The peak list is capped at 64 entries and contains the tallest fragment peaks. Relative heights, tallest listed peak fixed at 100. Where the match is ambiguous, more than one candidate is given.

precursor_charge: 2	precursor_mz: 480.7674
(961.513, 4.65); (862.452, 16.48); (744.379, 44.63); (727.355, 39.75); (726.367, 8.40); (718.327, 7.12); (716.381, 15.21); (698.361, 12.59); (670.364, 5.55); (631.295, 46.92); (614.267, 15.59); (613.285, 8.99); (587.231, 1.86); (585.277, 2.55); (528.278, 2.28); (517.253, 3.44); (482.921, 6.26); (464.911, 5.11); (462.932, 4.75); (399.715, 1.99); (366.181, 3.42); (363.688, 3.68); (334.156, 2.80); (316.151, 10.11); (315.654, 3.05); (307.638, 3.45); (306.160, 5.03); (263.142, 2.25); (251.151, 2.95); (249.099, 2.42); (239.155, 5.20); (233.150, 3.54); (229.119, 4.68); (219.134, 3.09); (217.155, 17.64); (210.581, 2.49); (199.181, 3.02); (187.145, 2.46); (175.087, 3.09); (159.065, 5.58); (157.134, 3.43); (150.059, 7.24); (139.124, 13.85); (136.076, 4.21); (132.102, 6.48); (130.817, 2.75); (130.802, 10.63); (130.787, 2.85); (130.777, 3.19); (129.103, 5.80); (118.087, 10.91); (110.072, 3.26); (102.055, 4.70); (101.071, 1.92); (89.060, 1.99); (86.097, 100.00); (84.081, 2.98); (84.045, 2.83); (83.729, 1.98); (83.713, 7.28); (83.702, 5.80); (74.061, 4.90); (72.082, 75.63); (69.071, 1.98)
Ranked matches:
1. QHGPPNIVV (prob. 0.98)
Modifications: none
Chemical formula: C43H69N13O12
Theoretical neutral mass: 959.5189 Da
Intensity explained: 66%
Backbone bonds with an ion: 4 of 8
Source protein: Ras-related protein Rab-22A (RAB22A, Q9UL26)
Location: 105-113
Organism: Homo sapiens
Residues the ladder does not order: Q1-P5
Assigned peaks: immonium L/I (86.097), immonium V (72.082), b6 (631.295), b7 (744.379), b7-NH3 (727.355), y2 (217.155), b6-NH3 (614.267), a7 (716.381), y1 (118.087), b6²⁺ (316.151), b6-H2O (613.285), b7-H2O (726.367), b7-H2O²⁺ (363.688), b6-NH3²⁺ (307.638), b5 (517.253), immonium H (110.072), immonium Q-NH3 (84.045), b2-NH3 (249.099), a1 (101.071)

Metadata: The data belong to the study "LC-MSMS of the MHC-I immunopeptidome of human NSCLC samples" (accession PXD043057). The sample analysed here came from Homo sapiens. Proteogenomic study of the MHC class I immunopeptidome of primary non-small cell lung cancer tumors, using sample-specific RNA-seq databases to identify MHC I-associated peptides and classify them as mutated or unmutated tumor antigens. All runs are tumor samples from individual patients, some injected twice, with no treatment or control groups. Conditions of this sample: material: lung tumor tissue; clinical group: non-small cell lung carcinoma; extract: MHC class I immunoprecipitation (W6/32), eluted peptides. The spectra come from peptides that were not subjected to protease digestion. Instrument for these spectra: orbitrap.